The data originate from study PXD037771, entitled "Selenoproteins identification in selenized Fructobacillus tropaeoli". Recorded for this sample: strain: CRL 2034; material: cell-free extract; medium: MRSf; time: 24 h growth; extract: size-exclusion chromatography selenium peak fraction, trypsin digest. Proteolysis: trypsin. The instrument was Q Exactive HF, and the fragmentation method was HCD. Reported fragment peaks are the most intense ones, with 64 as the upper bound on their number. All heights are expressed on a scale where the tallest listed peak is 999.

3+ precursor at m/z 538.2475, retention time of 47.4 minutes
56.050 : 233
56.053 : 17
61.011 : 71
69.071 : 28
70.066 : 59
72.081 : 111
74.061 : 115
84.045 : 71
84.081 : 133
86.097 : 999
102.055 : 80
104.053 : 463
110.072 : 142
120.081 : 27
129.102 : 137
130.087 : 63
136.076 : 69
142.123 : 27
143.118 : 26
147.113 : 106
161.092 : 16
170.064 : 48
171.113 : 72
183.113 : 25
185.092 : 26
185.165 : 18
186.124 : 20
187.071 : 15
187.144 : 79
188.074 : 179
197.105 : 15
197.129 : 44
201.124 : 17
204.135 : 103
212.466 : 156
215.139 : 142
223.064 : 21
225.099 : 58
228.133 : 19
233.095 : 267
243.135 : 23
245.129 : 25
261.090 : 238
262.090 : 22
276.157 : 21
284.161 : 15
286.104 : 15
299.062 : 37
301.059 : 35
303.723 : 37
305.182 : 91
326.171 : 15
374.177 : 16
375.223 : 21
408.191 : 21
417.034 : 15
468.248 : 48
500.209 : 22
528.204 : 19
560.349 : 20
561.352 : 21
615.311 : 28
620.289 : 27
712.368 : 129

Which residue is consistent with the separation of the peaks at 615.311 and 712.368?
The gap amounts to 97.057; the matching residue is proline (P) at residue mass 97.053.

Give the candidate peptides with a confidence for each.
MEITSDSHPFYTGK
Posterior probability: 99%

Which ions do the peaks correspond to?
y1 at 147.113, y1^2 at 74.061, y2 at 204.135, y3 at 305.182, y4 at 468.248, y5 at 615.311, y6 at 712.368, y11^2 at 620.289, b2 at 261.090, b3 at 374.177, y1-18 at 129.102, y1-17 at 130.087, y2-18 at 186.124, a2 at 233.095, int. IT-28 at 187.144, int. SH-28 at 197.105, int. IT-18 at 197.129, int. IT at 215.139, int. SH at 225.099, int. EI at 243.135, int. PF at 245.129, int. PFY at 408.191, imm(P) at 70.066, imm(E-18) at 84.045, imm(K-17) at 84.081, imm(L/I) at 86.097, imm(E) at 102.055, imm(M) at 104.053, imm(H) at 110.072, imm(F) at 120.081, imm(Y) at 136.076